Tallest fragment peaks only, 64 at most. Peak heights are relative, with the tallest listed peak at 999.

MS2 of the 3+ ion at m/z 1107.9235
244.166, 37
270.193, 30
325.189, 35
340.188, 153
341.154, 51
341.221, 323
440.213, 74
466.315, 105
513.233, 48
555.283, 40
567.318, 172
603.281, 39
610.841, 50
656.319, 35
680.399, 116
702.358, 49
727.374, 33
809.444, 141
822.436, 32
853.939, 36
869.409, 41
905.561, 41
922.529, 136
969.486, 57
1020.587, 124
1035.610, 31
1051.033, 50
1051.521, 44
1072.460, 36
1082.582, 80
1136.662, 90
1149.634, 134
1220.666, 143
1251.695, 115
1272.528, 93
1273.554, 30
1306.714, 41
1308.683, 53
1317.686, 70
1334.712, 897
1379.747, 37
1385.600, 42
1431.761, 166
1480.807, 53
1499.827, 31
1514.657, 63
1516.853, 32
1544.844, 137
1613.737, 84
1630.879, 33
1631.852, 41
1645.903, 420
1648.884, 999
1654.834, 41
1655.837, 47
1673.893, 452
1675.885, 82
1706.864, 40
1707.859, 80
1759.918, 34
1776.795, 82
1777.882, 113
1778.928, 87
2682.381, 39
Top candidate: LRPVPGATLDEANPIEPATQDTLIELPEPPK - 99%
PTMs: none; Formula: C148H241N37O49; Matched intensity: 77%; Backbone bonds with an ion: 21 of 30; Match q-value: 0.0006; Protein: ScoMcrA-like SRA domain-containing protein (SRIMR7_19030, A0ABY3Z725); Position in protein: 148-178; Protein's organism: Streptomyces rimosus; Neutral mass: 3320.749 Da; Order taken from the database: L1-R2, P3-V4, P5-L9, P17-A18, P27-E28, P30-K31
Ion assignments:
244.166,y2
341.221,y3
567.318,y5
680.399,y6
809.444,y7
922.529,y8
1035.610,y9
1136.662,y10
1251.695,y11
1379.747,y12
1480.807,y13
1648.884,y15
270.193,b2
466.315,b4
905.561,b9
1020.587,b10
1149.634,b11
1220.666,b12
610.841,b12^2+
1334.712,b13
1431.761,b14
1544.844,b15
1673.893,b16
1630.879,y15-H2O
1631.852,y15-NH3
1759.918,y16-H2O
1317.686,b13-NH3
1306.714,a13
1516.853,a15
1645.903,a16
325.189,internal-NPI
340.188,internal-PIE
513.233,internal-PATQD
555.283,internal-PGATLD

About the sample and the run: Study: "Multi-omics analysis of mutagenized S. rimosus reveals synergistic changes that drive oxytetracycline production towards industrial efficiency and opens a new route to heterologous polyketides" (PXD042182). Sample from Streptomyces rimosus subsp. rimosus. Conditions of this sample: material: cells. Proteins were subjected to digestion with trypsin. Analysis was carried out on Q Exactive HF. Multiply charged fragments may be listed at their singly charged m/z, since the data were charge-deconvoluted.